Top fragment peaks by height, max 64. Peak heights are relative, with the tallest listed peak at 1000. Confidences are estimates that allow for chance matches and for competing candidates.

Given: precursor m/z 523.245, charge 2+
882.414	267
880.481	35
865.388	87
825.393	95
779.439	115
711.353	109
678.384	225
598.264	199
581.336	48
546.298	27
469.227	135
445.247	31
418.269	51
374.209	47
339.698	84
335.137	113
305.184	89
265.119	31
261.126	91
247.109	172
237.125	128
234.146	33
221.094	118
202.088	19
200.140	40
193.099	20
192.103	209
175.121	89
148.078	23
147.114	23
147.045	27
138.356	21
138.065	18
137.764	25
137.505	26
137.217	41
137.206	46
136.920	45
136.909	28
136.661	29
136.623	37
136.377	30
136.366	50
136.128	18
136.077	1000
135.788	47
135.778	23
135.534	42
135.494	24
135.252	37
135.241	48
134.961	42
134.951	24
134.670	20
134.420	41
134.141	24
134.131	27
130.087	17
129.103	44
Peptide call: YGNIEYMR, probability 99%
Modified residues: none | Formula: C46H68N12O14S | Calculated mass: 1044.4699 Da | Matched intensity: 48% | Bonds covered: 6 of 7 | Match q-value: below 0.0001 | Protein's organism: Arabidopsis thaliana
What each peak is:
175.121,y1
469.227,y3
598.264,y4
711.353,y5
825.393,y6
882.414,y7
221.094,b2
335.137,b3
865.388,y7-NH3
193.099,a2
136.077,Y immonium

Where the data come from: Source organism: Arabidopsis thaliana. Protease used: trypsin. Measurements were performed with Q Exactive as the instrument.